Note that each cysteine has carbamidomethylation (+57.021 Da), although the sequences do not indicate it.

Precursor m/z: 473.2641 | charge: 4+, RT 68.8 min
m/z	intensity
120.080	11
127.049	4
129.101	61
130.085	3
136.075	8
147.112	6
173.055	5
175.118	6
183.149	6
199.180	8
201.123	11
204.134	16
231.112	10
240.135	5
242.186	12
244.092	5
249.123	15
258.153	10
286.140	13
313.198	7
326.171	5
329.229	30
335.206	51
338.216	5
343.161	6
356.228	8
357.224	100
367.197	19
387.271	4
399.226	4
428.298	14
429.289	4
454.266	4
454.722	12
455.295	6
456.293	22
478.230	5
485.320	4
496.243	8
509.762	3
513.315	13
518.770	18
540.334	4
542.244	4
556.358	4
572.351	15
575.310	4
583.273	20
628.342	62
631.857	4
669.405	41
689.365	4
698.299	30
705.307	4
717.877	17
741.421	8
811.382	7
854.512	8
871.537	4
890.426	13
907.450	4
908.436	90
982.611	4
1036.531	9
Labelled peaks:
- 147.112: y1
- 204.134: y2
- 367.197: y3
- 496.243: y4
- 583.273: y5
- 698.299: y6
- 811.382: y7
- 908.436: y8
- 454.722: y8^2+
- 1036.531: y9
- 518.770: y9^2+
- 575.310: y10^2+
- 631.857: y11^2+
- 689.365: y12^2+
- 717.877: y13^2+
- 258.153: b2
- 357.224: b3
- 456.293: b4
- 513.315: b5
- 628.342: b6
- 741.421: b7
- 854.512: b8
- 982.611: b9
- 540.334: b10^2+
- 129.101: y1-H2O
- 130.085: y1-NH3
- 478.230: y4-H2O
- 890.426: y8-H2O
- 509.762: y9-H2O^2+
- 329.229: a3
- 428.298: a4
- 485.320: a5
- 173.055: internal GD
- 201.123: internal TV
- 242.186: internal LK
- 286.140: internal GDL
- 326.171: internal PLN[Deamidated]
- 399.226: internal GDLL
- 454.266: internal KPLN[Deamidated]
- 542.244: internal PLN[Deamidated]SE
- 705.307: internal PLN[Deamidated]SEY
- 136.075: Imm-Y
Hits:
1. RTVVGDLLKPLN[Deamidated]SEYGK 0.99
Mods: deamidation on N12
Precursor mass error: +0.8 ppm
Bonds covered: 15 of 16
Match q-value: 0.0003
Species: Pisum sativum

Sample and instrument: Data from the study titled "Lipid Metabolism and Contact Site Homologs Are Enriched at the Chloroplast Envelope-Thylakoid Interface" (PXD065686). Source organism: Lathyrus oleraceus. The sample: material: chloroplast membrane fraction; extract: sucrose gradient membrane fraction, in-gel tryptic digest. The peptides result from digestion with trypsin. Data acquired on Orbitrap Eclipse.